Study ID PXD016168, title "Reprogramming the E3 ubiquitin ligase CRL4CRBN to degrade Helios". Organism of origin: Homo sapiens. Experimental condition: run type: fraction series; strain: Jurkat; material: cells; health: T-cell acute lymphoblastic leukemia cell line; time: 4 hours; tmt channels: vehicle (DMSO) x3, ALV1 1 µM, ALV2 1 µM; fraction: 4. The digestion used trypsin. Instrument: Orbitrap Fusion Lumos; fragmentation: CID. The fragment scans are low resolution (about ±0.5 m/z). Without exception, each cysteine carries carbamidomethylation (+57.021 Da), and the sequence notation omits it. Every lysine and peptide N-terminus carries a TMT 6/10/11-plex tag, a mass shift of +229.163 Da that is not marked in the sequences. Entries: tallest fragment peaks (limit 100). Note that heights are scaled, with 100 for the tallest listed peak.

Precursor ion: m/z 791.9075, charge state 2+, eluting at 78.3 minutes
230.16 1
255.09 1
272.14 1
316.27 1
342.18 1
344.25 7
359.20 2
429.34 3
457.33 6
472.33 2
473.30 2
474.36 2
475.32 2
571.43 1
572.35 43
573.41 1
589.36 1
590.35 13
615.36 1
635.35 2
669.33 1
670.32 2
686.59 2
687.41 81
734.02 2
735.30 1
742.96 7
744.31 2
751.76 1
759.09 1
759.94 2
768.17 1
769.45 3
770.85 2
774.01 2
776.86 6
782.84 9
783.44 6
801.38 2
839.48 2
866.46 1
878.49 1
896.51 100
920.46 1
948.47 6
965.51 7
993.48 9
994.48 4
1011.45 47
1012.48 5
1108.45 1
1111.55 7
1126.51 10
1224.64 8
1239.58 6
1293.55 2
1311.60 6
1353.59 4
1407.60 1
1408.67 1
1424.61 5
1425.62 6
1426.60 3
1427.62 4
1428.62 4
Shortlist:
1) NLDN[+0.9840]GGFYISPR	very high
Elemental formula: C68[13C]4H108N17[15N]O22; Calculated mass: 1581.7990 Da; Error: +0.9 ppm; Matched intensity: 76%; Bonds covered: 10 of 11; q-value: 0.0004; Species: Homo sapiens
Peak identities:
mz,ion
344.25,b1
359.20,y3
429.34,a2
457.33,b2
472.33,y4
572.35,b3
573.41,b3 isotope
635.35,y5
687.41,b4
782.84,precursor-H2O²⁺
801.38,b6
896.51,y8
948.47,b7
993.48,y9-H2O
1011.45,y9
1012.48,y9 isotope
1111.55,b8
1126.51,y10
1224.64,b9
1239.58,y11
1293.55,b10-H2O
1311.60,b10
1408.67,b11